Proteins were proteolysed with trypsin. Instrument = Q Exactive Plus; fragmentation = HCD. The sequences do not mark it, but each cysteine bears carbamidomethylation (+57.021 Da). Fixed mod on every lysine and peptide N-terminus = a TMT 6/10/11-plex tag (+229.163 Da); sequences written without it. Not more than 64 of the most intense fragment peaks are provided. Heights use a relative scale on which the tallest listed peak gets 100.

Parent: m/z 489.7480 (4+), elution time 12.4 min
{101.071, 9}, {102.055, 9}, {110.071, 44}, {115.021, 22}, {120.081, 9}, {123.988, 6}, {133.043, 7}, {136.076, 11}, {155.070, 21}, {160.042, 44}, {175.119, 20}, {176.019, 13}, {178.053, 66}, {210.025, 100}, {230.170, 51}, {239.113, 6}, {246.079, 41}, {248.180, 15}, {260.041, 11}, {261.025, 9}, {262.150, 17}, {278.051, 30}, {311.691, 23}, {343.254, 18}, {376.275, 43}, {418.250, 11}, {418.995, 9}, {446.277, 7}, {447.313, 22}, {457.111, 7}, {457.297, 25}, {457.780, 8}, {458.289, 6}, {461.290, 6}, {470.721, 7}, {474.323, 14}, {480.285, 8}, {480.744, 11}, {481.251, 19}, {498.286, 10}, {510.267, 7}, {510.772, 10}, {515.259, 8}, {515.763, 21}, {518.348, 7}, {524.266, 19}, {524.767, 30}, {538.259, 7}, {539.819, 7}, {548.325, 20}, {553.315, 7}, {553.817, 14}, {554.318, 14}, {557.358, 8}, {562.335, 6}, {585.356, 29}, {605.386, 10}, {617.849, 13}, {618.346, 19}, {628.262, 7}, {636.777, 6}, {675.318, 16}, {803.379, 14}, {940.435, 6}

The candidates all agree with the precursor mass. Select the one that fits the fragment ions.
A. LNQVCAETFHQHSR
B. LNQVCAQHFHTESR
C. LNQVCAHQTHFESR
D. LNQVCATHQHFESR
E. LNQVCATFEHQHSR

D.

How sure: very strong
Fragment assignments: 101.07 immonium Q, 102.06 immonium E, 110.07 immonium H, 120.08 immonium F, 133.04 immonium C(cam), 175.12 y1, 230.17 cleaved tag, 262.15 y2, 343.25 b1, 457.30 b2, 470.72 y7^2+, 538.26 y4, 557.36 a3, 585.36 b3, 628.26 y10-NH3^2+, 636.78 y10^2+, 675.32 y5, 803.38 y6, 940.44 y7